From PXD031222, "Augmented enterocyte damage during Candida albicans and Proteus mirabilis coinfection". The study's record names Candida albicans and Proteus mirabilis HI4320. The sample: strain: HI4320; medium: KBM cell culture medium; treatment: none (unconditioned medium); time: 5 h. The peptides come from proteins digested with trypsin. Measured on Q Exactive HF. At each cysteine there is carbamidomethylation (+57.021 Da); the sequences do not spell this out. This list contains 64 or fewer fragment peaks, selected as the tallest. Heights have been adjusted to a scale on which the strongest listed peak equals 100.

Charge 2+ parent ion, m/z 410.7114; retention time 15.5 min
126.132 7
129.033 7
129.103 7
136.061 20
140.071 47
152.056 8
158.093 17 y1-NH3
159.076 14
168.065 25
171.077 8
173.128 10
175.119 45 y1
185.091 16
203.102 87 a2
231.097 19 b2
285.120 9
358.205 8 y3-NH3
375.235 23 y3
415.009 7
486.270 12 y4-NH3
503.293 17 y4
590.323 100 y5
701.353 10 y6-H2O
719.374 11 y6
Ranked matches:
1. TESQSLR, 99%
Modified residues: none; Elemental formula: C32H57N11O14; Calculated monoisotopic mass: 819.4086 Da; Cleavages seen: 5 of 6; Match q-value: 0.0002; Source protein: Lipoprotein (PMI2541, B4EXE0); Measured neutral mass: 819.408 Da; Residues the ladder does not order: S5-L6